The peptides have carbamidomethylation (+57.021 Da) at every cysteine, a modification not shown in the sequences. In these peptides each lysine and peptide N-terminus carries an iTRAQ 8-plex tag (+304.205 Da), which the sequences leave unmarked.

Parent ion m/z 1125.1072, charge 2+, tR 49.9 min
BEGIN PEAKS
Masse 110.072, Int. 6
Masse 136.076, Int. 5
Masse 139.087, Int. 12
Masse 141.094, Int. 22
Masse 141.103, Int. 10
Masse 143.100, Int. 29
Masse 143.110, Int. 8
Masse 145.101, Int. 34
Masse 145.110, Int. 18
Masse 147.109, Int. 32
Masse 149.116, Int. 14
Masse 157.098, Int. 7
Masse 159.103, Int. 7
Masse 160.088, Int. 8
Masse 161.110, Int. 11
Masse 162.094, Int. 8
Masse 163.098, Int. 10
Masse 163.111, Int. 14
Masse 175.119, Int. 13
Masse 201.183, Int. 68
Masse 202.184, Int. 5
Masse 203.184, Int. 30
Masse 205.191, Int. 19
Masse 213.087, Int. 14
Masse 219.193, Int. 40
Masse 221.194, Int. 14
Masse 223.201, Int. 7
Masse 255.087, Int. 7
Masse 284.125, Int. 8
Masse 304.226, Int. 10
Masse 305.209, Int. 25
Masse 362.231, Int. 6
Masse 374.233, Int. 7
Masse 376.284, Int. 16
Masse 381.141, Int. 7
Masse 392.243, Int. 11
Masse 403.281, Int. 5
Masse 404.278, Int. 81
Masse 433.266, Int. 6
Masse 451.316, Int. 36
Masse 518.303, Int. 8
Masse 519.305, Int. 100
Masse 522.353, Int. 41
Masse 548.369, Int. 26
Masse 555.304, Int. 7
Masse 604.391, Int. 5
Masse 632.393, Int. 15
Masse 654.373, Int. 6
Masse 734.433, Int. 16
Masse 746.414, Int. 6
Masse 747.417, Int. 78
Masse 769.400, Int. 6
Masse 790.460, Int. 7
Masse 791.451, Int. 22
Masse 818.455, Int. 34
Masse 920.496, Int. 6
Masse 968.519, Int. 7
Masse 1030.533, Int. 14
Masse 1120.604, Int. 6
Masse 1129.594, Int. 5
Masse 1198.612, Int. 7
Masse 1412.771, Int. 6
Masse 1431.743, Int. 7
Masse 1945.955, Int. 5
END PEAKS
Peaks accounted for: 451.316 -> y1, 522.353 -> y2, 734.433 -> y4, 791.451 -> y5, 920.496 -> y6, 1120.604 -> y8, 1431.743 -> y11, 404.278 -> b1, 519.305 -> b2, 632.393 -> b3, 747.417 -> b4, 818.455 -> b5, 1030.533 -> b7, 1129.594 -> b8, 1198.612 -> b9-H2O, 376.284 -> a1, 604.391 -> a3, 790.460 -> a5, 213.087 -> PD internal, 305.209 -> tag ion
Peptide: VDIDAPDVSIEGPDAK [secure]
Modifications: only the fixed ones
Molecular formula: C84[13C]14H161N23[15N]2O34
Calculated mass: 2248.2048 Da
Precursor mass error: -2.2 ppm
Intensity explained: 47%
Cleavages seen: 12 of 15
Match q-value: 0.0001
Source protein: Neuroblast differentiation-associated protein AHNAK (AHNAK, Q09666)
Protein positions: 4352-4367
Measured neutral mass: 2248.200 Da

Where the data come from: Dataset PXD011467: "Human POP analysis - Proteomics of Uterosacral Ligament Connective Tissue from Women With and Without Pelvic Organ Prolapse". Sample: Homo sapiens. Sample conditions: material: uterosacral ligament connective tissue. The digesting enzyme was trypsin. What were the spectra measured on? Q Exactive.